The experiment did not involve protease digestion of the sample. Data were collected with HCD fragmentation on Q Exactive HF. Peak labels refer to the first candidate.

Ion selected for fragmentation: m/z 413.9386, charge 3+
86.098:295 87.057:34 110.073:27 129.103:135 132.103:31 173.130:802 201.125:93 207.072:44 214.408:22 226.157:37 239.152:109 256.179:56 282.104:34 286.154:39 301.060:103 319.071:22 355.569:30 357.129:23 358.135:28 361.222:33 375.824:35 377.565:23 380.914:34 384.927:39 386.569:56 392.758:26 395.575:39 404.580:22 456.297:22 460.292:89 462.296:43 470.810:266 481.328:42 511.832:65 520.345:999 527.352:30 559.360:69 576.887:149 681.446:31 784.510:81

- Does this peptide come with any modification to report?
  No modifications to list.

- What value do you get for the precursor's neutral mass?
  In daltons, 1238.794, from (m/z − 1.00728) × 3.

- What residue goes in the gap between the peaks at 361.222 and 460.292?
  gap=99.070; residue=valine (V); residue mass=99.068

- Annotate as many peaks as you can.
  immonium L/I 86.098, a2 173.130, b2 201.125, internal PK 226.157, internal VR 256.179, y3 361.222, y10^3 384.927, y7^2 392.758, b4 456.297, y4 460.292, y8-NH3^2 462.296, y8^2 470.810, internal VRPK 481.328, y9-NH3^2 511.832, y9^2 520.345, y5 559.360, y10^2 576.887, b6 681.446, y7 784.510

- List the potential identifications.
  SLVRPKVVRSV
Probability: 99%